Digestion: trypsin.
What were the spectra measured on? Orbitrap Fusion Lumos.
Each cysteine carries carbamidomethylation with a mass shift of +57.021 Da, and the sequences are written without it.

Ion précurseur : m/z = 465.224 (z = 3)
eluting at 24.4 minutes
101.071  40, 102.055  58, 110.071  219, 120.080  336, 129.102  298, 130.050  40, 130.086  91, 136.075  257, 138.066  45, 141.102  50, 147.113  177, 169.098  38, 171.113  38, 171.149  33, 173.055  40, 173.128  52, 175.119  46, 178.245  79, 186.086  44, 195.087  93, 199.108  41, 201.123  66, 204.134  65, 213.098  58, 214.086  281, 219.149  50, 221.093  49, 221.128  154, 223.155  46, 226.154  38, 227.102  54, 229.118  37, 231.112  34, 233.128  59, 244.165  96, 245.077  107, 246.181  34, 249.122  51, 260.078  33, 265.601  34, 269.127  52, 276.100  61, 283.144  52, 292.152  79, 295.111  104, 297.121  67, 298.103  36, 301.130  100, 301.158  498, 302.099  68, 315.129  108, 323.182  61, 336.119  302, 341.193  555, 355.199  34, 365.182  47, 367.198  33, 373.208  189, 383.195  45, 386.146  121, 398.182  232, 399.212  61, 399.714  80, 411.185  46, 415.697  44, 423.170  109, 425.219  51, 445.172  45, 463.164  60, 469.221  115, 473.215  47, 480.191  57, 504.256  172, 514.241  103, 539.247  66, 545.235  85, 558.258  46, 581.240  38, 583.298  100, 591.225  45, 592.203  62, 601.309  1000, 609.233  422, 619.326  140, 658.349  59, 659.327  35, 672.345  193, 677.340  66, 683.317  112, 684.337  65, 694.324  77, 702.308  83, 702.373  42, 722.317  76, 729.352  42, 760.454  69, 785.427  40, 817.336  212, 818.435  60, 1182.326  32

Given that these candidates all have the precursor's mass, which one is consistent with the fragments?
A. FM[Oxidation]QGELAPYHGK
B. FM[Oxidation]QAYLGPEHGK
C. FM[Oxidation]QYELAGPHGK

Option A: FM[Oxidation]QGELAPYHGK. Ion matches (b and y): 13 for A, 5 for B and 5 for C.

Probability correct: 99%
Peak labels:
147.113 → y1
204.134 → y2
341.193 → y3
504.256 → y4
601.309 → y5
301.158 → y5++
672.345 → y6
785.427 → y7
295.111 → b2
423.170 → b3
480.191 → b4
609.233 → b5
722.317 → b6
129.102 → y1-H2O
130.086 → y1-NH3
323.182 → y3-H2O
231.112 → b2-CH4SO
463.164 → b4-NH3
545.235 → b5-CH4SO
591.225 → b5-H2O
592.203 → b5-NH3
729.352 → b7-CH4SO
581.240 → a5
694.324 → a6
141.102 → internal-AP-CO
169.098 → internal-AP
186.086 → internal-QG
195.087 → internal-HG
276.100 → internal-M[Oxidation]Q
297.121 → internal-QGE-H2O
301.130 → internal-YH
315.129 → internal-QGE
398.182 → internal-PYH
469.221 → internal-APYH
101.071 → imm(Q)
102.055 → imm(E)
110.071 → imm(H)
120.080 → imm(F)
136.075 → imm(Y)